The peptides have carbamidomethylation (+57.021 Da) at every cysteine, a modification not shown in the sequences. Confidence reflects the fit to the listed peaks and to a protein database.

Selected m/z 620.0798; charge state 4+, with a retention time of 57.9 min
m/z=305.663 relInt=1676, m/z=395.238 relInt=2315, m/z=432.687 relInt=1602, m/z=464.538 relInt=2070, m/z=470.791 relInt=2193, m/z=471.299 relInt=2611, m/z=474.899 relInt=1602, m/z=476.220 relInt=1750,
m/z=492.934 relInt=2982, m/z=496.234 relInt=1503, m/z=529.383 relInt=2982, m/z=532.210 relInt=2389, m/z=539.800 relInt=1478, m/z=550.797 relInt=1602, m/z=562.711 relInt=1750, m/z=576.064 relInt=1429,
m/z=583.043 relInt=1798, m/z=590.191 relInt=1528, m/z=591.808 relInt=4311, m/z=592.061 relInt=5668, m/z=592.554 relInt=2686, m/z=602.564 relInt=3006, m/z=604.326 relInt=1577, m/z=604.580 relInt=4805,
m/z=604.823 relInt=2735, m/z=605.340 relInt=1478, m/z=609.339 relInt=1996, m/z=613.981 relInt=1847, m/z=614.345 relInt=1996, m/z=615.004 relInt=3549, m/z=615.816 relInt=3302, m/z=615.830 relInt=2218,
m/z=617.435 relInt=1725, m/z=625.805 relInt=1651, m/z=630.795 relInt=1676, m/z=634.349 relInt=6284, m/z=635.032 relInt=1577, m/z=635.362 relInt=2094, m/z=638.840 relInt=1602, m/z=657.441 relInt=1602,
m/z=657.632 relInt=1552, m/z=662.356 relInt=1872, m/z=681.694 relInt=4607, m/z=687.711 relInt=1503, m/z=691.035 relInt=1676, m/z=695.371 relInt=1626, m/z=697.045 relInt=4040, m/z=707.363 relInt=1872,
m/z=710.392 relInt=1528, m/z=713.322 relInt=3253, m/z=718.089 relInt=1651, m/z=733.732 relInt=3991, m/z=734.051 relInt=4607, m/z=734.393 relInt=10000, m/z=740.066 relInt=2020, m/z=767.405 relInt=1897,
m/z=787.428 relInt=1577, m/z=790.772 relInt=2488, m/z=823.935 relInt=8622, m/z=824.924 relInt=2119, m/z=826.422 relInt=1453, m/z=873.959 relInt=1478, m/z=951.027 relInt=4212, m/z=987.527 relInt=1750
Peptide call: LM[Oxidation]QSTPVIDGHNDLPWQLLKR
Estimated confidence: 0.90
Mods: oxidation on M2 | Formula: C110H177N31O32S | Monoisotopic mass: 2476.2897 Da | Intensity explained: 26% | Bond coverage: 9 of 20 | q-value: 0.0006 | From protein: Dipeptidase 1 (DPEP1, Q3SZM7) | Position in protein: 26-46 | Species: Bos taurus | Measured neutral mass: 2476.290 Da | Residues the ladder does not order: M2-Q3, P6-D9, H11-L14, P15-W16, L18-R21
Peak identities: 529.383 = y4, 657.441 = y5, 470.791 = y7²⁺, 710.392 = y11²⁺, 492.934 = y12³⁺, 951.027 = y16²⁺, 634.349 = y16³⁺, 697.045 = y18³⁺, 591.808 = y20⁴⁺, 476.220 = b4, 787.428 = y13-H2O²⁺, 615.816 = prec-NH3⁴⁺, 592.061 = y20⁴⁺ iso1

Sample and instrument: Source species: Bos taurus. Protease: trypsin. Measured on timsTOF Pro.